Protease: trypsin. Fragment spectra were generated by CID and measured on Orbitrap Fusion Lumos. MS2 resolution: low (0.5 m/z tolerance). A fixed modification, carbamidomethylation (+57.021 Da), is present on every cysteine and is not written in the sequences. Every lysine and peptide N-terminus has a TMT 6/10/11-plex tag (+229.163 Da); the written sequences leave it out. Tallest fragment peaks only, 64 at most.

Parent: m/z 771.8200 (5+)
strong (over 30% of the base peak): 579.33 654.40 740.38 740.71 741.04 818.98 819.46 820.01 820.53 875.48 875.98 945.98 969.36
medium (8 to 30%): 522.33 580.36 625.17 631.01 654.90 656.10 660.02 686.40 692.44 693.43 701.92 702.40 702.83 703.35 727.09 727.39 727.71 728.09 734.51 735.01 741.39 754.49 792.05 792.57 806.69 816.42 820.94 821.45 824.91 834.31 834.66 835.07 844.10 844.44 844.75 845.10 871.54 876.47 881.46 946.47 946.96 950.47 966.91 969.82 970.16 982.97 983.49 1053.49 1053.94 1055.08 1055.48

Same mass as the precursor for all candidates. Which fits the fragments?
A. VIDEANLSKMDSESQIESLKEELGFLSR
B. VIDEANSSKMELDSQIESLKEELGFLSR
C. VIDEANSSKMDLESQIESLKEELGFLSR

Option C: VIDEANSSKMDLESQIESLKEELGFLSR. Matched fragment ions of the b and y series: 19 for A, 19 for B and 21 for C.

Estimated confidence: confident
Matched peaks: 522.33 -> y4; 579.33 -> y5; 580.36 -> y5 isotope; 654.40 -> y9++; 686.40 -> b4; 692.44 -> y6; 871.54 -> b6; 875.48 -> y13++; 945.98 -> b13++; 950.47 -> y8; 969.36 -> b20+++; 982.97 -> y15++; 1053.49 -> b15++